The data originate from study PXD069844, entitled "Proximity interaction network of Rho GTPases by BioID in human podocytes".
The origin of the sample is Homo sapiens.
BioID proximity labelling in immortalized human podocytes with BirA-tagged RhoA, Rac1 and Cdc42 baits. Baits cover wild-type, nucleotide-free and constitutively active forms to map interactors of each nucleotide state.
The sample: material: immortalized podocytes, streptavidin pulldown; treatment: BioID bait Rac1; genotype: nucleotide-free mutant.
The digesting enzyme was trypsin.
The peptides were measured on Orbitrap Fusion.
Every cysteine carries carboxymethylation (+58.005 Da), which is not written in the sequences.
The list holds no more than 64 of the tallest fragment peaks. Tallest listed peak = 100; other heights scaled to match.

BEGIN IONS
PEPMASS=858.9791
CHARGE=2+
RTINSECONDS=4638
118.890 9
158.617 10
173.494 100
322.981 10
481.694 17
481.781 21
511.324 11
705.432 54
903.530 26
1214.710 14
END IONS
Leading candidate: VTSTNPLTPTPPPPVAK
Confidence: 90%
Calculated monoisotopic mass: 1715.9458 Da
Explained intensity: 39%
Taxon: Homo sapiens
Order taken from the database: V1-N5, P6-T8, P9-T10, P13-K17
Interpreted peaks:
| m/z | ion |
|---|---|
| 511.324 | y5 |
| 705.432 | y7 |
| 903.530 | y9 |
| 1214.710 | y12 |